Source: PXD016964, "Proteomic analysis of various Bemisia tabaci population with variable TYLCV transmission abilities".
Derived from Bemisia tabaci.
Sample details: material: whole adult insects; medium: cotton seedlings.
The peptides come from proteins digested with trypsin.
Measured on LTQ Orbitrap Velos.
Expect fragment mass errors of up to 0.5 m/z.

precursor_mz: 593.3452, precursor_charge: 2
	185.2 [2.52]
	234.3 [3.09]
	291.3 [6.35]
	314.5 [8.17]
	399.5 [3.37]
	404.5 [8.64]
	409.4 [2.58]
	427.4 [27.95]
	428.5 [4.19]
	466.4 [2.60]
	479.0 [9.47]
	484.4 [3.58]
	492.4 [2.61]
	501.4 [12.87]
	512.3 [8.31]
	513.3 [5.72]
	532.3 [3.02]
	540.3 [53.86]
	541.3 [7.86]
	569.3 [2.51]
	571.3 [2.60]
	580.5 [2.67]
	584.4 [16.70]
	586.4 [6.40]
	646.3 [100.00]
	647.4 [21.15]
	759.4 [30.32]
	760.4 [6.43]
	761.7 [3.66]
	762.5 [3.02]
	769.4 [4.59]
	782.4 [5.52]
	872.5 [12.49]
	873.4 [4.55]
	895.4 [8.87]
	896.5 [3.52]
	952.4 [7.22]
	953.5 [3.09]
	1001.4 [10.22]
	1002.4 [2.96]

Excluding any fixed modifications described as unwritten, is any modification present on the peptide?
No reportable modification.

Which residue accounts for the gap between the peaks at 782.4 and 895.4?
A difference of 113.0 is observed; it matches leucine or isoleucine (L/I), residue mass 113.1.

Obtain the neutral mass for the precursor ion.
1184.676 Da; that is (m/z − 1.00728) times 2.

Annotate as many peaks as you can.
y2 +SK = 234.3, y3 +G = 291.3, y4 +L = 404.5, y5 +Q = 532.3, y7 +GG = 646.3, y8 +L = 759.4, y9 +I = 872.5, y10 +E = 1001.4, y10²⁺ = 501.4, b2 +AI = 185.2, b4 +EI = 427.4, b5 +L = 540.3, b8 +GGQ = 782.4, b9 +L = 895.4, b10 +G = 952.4, y6-H2O = 571.3, a5 = 512.3, a6 = 569.3, parent-H2O²⁺ = 584.4, b4 isotope = 428.5, b5 isotope = 541.3, y7 isotope = 647.4, y8 isotope = 760.4, y9 isotope = 873.4, b9 isotope = 896.5, b10 isotope = 953.5, y10 isotope = 1002.4

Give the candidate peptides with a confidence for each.
AIEILGGQLGSK (99%)

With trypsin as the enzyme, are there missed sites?
No site was missed.

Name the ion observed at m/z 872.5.
m/z: 872.5 | Ion: y9 | Description: the last 9 residues (ILGGQLGSK), charge 1+